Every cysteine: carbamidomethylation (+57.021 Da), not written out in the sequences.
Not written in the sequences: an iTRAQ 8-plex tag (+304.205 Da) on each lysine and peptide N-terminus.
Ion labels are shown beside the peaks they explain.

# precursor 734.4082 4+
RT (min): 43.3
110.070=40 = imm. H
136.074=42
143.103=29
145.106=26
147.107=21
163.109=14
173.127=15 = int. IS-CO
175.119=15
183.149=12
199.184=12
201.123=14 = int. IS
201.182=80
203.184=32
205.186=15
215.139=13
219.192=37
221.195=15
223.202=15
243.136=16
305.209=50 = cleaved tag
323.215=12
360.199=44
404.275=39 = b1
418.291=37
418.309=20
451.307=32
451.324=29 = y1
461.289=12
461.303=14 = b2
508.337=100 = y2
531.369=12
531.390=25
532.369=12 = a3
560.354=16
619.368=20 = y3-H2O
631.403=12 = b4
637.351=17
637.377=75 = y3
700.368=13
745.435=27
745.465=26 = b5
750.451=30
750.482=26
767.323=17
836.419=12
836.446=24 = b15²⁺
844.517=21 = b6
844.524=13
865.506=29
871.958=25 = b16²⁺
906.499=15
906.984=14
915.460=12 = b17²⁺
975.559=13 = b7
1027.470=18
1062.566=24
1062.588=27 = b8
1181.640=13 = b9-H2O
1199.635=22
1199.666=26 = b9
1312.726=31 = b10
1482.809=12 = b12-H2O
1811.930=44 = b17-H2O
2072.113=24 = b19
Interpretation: VGVANVMSHISTGGGASLELLEGK, 99%
Formula: C113[13C]14H216N34[15N]2O40S
Calculated mass: 2933.6106 Da
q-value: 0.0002

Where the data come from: Source organism: Arachis hypogaea. Conditions of this sample: run type: fraction series; material: shell; extract: high-pH reversed-phase peptide fraction; itraq channels: mixed treatment conditions. enzyme=trypsin. Instrument | TripleTOF 5600.